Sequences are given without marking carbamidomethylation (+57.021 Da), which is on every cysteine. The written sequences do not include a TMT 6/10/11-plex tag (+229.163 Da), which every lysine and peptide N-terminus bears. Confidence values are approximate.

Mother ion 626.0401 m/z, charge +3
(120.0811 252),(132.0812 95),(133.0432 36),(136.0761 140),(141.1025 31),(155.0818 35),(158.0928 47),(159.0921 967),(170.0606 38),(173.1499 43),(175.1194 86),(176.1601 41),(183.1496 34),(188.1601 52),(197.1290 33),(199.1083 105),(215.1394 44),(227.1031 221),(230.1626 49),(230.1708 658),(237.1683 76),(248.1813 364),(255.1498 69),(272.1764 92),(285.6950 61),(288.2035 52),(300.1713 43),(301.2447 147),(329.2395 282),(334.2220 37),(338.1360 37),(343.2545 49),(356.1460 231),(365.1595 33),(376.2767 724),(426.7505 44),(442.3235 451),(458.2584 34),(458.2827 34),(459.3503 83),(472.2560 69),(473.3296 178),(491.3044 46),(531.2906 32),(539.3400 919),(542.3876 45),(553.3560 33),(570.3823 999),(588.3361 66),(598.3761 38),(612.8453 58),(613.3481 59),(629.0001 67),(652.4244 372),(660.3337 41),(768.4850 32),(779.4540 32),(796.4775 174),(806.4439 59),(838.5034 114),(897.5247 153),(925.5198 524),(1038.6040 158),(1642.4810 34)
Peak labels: {"y1": 376.28, "y2": 539.34, "y3": 652.42, "y4": 838.50, "b1": 329.24, "b2": 442.32, "b3": 570.38, "b5": 796.48, "b6": 925.52, "b7": 1038.60, "b3-NH3": 553.36, "b5-NH3": 779.45, "a1": 301.24, "a3": 542.39, "a5": 768.49, "a6": 897.52, "internal-PE-CO": 199.11, "internal-PE": 227.10, "internal-IW-CO": 272.18, "internal-IW": 300.17, "internal-PEE-H2O": 338.14, "internal-PEE": 356.15, "immonium Y": 136.08, "immonium W": 159.09, "cleaved tag": 230.17}
Plausible peptides:
1) VIQPEEIWLYK	almost certain
Molecular formula: C85[13C]8H144N16[15N]2O22
Calculated mass: 1875.0912 Da
Precursor mass error: +3.9 ppm
Explained intensity: 75%
Cleavages seen: 9 of 10
Measured neutral mass: 1875.098 Da

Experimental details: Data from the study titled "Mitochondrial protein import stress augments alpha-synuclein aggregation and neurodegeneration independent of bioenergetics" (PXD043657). The biological material was derived from Mus musculus. Digestion enzyme: trypsin. Instrument of acquisition: Orbitrap Fusion Lumos.